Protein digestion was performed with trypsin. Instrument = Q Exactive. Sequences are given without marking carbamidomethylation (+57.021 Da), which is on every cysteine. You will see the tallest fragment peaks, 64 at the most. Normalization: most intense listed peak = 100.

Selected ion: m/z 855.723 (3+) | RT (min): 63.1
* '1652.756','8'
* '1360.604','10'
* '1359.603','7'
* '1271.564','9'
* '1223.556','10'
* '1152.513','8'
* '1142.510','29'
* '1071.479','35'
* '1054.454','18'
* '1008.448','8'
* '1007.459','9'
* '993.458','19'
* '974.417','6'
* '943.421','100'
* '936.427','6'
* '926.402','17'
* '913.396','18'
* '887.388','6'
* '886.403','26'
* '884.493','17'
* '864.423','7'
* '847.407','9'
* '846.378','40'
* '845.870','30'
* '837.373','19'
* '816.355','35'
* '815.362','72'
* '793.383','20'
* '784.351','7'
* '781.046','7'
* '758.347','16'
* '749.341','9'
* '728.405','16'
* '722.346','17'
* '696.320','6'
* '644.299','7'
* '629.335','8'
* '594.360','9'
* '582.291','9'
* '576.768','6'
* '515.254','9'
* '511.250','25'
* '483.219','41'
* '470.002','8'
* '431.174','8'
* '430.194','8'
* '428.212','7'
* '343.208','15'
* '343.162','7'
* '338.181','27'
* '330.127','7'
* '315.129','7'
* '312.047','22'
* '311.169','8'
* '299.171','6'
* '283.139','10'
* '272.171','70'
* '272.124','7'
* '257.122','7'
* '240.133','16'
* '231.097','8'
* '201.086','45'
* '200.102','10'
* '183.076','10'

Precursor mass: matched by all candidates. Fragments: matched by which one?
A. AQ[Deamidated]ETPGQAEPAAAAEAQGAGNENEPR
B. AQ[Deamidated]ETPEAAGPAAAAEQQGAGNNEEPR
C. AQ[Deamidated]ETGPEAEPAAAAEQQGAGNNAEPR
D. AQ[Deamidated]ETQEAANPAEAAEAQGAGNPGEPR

Answer A: AQ[Deamidated]ETPGQAEPAAAAEAQGAGNENEPR. Counting the matched b and y ions gives 18 for A, 10 for B, 4 for C and 4 for D.

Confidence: 0.85
Competing matches: AQETPGQ[Deamidated]AEPAAAAEAQGAGNENEPR (0.05)
Assigned peaks (best match): y2 +PR (272.171), y4 +NE (515.254), y5 +E (644.299), y6 +N (758.347), y7 +G (815.362), y8 +A (886.403), y9 +G (943.421), y10 +Q (1071.479), y11 +A (1142.510), y12 +E (1271.564), y17 (1652.756), b2 +AQ[Deamidated] (201.086), b3 +E (330.127), b4 +T (431.174), b8 (784.351), b9 +E (913.396), b12 +PAA (1152.513), b13 +A (1223.556), y9-NH3 (926.402), y10-NH3 (1054.454), b2-H2O (183.076), int. QA (200.102), int. ET (231.097), int. PAA (240.133), int. GQA (257.122), int. AAE (272.124), int. PGQ (283.139), int. PAAA (311.169), int. AAAE (343.162), int. PGQAE (483.219), int. PAAAAE (511.250)